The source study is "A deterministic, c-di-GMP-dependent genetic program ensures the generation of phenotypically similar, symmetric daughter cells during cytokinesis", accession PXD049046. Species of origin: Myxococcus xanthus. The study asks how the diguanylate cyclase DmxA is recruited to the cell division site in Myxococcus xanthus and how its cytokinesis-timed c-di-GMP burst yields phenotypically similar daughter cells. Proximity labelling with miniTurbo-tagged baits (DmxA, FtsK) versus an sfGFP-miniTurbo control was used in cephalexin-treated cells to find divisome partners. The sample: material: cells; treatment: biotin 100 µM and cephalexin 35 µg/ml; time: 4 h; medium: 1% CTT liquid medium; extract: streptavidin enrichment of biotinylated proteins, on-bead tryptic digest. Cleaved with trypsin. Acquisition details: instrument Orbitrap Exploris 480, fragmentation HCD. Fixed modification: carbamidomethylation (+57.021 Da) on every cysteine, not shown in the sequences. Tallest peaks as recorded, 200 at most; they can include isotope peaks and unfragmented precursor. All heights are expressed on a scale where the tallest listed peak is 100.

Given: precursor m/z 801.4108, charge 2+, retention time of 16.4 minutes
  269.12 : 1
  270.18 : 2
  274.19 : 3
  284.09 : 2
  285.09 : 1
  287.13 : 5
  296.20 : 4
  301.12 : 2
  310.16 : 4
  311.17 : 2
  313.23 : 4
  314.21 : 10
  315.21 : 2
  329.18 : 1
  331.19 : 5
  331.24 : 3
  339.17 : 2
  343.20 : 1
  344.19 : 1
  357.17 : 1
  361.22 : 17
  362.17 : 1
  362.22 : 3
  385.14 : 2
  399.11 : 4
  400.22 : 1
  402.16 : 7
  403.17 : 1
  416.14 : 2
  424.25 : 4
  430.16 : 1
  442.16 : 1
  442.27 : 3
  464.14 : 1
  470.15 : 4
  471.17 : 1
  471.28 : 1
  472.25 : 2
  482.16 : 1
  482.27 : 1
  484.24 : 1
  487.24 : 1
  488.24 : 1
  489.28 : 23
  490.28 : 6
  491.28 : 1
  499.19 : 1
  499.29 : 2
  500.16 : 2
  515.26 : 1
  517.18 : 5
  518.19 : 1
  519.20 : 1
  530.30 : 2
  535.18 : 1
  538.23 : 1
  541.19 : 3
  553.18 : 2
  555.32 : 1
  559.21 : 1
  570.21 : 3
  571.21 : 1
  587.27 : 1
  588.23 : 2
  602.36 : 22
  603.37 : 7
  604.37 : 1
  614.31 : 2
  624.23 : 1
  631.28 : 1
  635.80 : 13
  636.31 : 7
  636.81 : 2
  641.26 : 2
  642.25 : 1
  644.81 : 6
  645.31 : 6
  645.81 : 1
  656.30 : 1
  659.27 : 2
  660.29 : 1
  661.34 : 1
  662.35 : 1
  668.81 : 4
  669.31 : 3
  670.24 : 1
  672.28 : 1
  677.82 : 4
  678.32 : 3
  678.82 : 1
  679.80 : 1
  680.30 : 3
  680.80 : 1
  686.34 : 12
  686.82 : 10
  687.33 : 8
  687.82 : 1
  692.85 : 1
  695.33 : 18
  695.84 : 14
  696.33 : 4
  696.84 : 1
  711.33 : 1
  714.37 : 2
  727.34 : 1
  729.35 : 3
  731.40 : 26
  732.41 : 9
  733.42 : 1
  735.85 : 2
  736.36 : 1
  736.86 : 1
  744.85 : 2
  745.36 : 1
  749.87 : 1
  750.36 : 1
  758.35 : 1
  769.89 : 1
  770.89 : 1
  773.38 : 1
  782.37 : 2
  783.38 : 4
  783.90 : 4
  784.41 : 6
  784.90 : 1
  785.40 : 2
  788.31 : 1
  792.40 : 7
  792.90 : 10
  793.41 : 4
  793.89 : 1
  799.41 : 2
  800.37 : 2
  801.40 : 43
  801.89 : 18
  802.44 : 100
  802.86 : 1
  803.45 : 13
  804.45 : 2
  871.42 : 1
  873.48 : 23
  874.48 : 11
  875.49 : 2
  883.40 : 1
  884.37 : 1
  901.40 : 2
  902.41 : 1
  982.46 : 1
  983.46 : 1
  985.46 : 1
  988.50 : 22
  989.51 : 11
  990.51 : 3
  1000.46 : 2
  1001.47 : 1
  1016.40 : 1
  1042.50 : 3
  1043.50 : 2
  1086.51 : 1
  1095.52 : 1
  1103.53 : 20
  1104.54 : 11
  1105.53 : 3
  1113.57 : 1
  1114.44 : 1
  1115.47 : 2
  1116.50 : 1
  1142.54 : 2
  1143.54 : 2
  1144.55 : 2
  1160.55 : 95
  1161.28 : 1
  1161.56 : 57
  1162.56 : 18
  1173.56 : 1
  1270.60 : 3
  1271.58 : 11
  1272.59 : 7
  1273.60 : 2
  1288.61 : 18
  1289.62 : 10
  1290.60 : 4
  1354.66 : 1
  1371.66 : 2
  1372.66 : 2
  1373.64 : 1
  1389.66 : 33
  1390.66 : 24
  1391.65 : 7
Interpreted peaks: 274.19 y2 +VR, 361.22 y3 +S, 489.28 y4 +Q, 602.36 y5 +I, 731.40 y6 +E, 873.48 y8 +AA, 988.50 y9 +D, 1103.53 y10 +D, 1160.55 y11 +G, 1288.61 y12 +Q, 644.81 y12^2+, 1389.66 y13 +T, 695.33 y13^2+, 314.21 b3 +LVT, 442.27 b4 +Q, 499.29 b5 +G, 614.31 b6 +D, 729.35 b7 +D, 871.42 b9 +AA, 1000.46 b10 +E, 344.19 y3-NH3, 472.25 y4-NH3, 1086.51 y10-NH3, 1142.54 y11-H2O, 1270.60 y12-H2O, 1271.58 y12-NH3, 635.80 y12-H2O^2+, 1371.66 y13-H2O, 686.82 y13-NH3^2+, 296.20 b3-H2O, 424.25 b4-H2O, 482.27 b5-NH3, 711.33 b7-H2O, 782.37 b8-H2O, 1095.52 b11-H2O, 792.40 precursor-H2O^2+, 792.90 precursor-NH3^2+, 269.12 internal TQG-H2O, 287.13 internal TQG, 301.12 internal QGD, 329.18 internal VTQ, 402.16 internal TQGD, 416.14 internal QGDD, 315.21 b3 M+1, 362.22 y3 M+1, 403.17 internal TQGD M+1, 490.28 y4 M+1, 491.28 y4 M+2, 603.37 y5 M+1, 604.37 y5 M+2, 636.31 y12-H2O^2+ M+1, 636.81 y12-H2O^2+ M+2, 645.31 y12^2+ M+1, 645.81 y12^2+ M+2, 695.84 y13^2+ M+1, 732.41 y6 M+1, 793.41 precursor-NH3^2+ M+1, 874.48 y8 M+1, 875.49 y8 M+2, 989.51 y9 M+1, 990.51 y9 M+2, 1104.54 y10 M+1, 1143.54 y11-H2O M+1, 1144.55 y11-H2O M+2, 1161.56 y11 M+1, 1162.56 y11 M+2, 1272.59 y12-NH3 M+1, 1273.60 y12-NH3 M+2, 1289.62 y12 M+1, 1372.66 y13-H2O M+1, 1390.66 y13 M+1
Best match: LVTQGDDAAEIQSVR
Chance of being right: 0.75
Alternative assignments: LVTQGDDAAELQSVR 0.20
Mass alone cannot separate the I and L versions.
Measured neutral mass: 1600.807 Da